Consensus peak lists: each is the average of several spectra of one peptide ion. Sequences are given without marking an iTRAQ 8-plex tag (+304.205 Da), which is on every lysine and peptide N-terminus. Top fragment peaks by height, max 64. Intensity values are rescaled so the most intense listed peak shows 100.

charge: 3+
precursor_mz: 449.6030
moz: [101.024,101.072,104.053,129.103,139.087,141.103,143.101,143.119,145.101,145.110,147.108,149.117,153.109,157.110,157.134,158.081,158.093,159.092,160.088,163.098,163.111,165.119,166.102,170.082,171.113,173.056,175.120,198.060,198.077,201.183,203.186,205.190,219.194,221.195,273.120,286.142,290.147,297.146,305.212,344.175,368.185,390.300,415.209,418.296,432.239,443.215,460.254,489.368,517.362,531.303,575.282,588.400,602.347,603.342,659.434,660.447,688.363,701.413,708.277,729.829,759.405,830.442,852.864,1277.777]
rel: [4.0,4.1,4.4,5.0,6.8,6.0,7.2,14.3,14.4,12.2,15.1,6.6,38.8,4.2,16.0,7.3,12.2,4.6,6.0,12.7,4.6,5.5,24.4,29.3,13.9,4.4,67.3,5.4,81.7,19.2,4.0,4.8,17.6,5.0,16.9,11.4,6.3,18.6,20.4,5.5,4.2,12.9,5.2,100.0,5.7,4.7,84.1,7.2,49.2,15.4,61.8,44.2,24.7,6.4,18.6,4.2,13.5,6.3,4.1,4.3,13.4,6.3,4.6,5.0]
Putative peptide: LVAAIDGIDR, 99%
PTMs: only the fixed ones; Molecular formula: C52[13C]7H103N16[15N]O18; Theoretical neutral mass: 1345.7872 Da; Backbone bonds with an ion: 8 of 9; Protein: tRNA-2-methylthio-N(6)-dimethylallyladenosine synthase (miaB, P0AEI1); Protein positions: 224-233
Labelled peaks: b1 418.296, y4 460.254, y1 175.120, y5 575.282, b2 517.362, b3 588.400, whole tag 305.212, b4 659.434, y2-NH3 273.120, internal VA-CO 143.119, internal VA 171.113, y6 688.363, y7 759.405, a1 390.300, y1-NH3 158.093, internal IDG 286.142, a2 489.368, y8 830.442, y2 290.147, internal DG 173.056, y1-H2O 157.110, b4+i 660.447

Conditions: Biological source: Escherichia coli. Fragmentation technique: HCD.